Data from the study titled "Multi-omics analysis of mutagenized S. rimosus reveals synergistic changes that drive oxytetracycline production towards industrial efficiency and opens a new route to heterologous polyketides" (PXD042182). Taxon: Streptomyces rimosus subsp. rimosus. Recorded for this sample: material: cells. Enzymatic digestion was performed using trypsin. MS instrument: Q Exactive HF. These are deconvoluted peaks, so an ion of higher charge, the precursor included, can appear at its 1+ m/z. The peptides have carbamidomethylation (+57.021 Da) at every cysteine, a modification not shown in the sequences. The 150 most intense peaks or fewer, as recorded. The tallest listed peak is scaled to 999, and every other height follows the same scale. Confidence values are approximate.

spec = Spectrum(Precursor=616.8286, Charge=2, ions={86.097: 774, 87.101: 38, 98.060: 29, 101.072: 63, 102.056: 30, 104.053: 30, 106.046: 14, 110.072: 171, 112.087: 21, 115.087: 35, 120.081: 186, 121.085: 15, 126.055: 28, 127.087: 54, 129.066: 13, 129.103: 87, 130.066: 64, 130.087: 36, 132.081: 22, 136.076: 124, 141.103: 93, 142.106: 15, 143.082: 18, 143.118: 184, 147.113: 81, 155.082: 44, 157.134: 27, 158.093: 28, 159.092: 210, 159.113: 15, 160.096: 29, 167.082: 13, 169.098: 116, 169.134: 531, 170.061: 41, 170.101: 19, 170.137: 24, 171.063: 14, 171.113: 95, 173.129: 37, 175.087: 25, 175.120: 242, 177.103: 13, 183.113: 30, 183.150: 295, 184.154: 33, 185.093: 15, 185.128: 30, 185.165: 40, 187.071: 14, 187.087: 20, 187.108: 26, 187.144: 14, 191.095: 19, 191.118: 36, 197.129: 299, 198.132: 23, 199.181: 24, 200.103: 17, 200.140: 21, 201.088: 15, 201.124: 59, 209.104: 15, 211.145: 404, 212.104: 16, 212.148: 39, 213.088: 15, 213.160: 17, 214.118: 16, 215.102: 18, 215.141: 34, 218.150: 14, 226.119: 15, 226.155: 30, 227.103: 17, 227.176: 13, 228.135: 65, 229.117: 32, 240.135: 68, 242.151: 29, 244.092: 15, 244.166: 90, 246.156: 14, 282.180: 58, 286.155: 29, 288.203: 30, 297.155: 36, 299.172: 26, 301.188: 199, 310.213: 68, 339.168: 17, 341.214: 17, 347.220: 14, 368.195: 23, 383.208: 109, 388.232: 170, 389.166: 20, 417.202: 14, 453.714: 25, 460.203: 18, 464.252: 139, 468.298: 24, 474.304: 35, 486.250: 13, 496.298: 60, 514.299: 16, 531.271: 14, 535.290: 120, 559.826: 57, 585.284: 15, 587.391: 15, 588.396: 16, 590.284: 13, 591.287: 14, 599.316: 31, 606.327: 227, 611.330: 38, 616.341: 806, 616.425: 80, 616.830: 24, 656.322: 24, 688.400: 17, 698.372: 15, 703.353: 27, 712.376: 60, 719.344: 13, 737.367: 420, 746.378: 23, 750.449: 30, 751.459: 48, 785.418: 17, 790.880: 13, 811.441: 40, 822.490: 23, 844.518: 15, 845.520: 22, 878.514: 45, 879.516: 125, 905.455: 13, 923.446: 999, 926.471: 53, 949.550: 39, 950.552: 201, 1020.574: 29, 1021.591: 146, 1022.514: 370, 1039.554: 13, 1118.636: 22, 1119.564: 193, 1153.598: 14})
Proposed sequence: LPVWMAAYGPK (99%)
Modifications: none; Calculated mass: 1231.6424 Da; Error: +0.2 ppm; Bonds covered: 10 of 10; Protein: F420-dependent glucose-6-phosphate dehydrogenase (fgd3, A0ABY3YWT6); Protein positions: 146-156; Protein's organism: Streptomyces rimosus; Residues whose order the peaks leave open: none
Assignments:
immonium L/I: 86.097
immonium L/I+i: 87.101
immonium M: 104.053
AA-28 internal: 115.087
GP-28 internal: 127.087
y1-18: 129.103
y1-17: 130.087
immonium Y: 136.076
AA internal: 143.082
y1: 147.113
GP internal: 155.082
immonium W: 159.092
immonium W+i: 160.096
PV-28 internal: 169.134
PV-28 internal+i: 170.137
a2: 183.150
a2+i: 184.154
PV internal: 197.129
PV internal+i: 198.132
b2: 211.145
b2+i: 212.148
y2-18: 226.155
y2: 244.166
VW internal: 286.155
y3: 301.188
b3: 310.213
PVW internal: 383.208
WMA internal: 389.166
y8-17^2: 453.714
WMAA internal: 460.203
y4: 464.252
a4: 468.298
b4: 496.298
y5: 535.290
PVWMA internal: 585.284
y6: 606.327
prec^2: 616.830
PVWMAA internal: 656.322
b6: 698.372
y7: 737.367
y8: 923.446
y9: 1022.514
y10: 1119.564